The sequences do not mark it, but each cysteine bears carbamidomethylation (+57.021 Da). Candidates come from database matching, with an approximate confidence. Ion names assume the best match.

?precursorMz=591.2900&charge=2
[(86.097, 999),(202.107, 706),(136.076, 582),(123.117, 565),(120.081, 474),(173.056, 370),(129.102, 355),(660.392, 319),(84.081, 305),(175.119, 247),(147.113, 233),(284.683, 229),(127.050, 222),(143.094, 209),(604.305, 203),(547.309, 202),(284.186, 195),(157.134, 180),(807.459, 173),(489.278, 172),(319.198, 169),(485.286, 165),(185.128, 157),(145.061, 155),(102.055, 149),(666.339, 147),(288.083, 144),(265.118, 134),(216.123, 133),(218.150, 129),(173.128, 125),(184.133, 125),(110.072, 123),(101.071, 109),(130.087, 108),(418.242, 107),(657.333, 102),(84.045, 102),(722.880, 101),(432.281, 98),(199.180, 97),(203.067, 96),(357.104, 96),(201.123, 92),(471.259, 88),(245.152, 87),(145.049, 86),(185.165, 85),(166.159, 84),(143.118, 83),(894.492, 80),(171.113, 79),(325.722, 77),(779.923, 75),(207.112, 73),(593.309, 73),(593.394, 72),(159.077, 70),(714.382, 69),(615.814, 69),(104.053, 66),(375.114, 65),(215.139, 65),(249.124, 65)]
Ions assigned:
  147.11 y1
  218.15 y2
  319.20 y3
  432.28 y4
  547.31 y5
  660.39 y6
  807.46 y7
  894.49 y8
  173.06 b2
  288.08 b3
  375.11 b4
  129.10 y1-H2O
  130.09 y1-NH3
  201.12 y2-NH3
  357.10 b4-H2O
  145.06 a2
  84.08 imm. K-NH3
  86.10 imm. L/I
  120.08 imm. F
Call: GDDSFLDLTAK, 99%
Formula: C51H80N12O20
Calculated monoisotopic mass: 1180.5612 Da
Error: +3.6 ppm
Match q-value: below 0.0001
Organism: Ectocarpus siliculosus
Precursor neutral mass: 1180.565 Da

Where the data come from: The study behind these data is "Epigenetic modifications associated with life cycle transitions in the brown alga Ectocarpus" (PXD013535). The sample analysed here came from Ectocarpus siliculosus. Sample conditions: strain: Ec32; material: histones from isolated nuclei; extract: acid-extracted histones, SDS-PAGE gel band, protease digest. Digestion: trypsin. Instrument and fragmentation method: Q Exactive HF-X, HCD.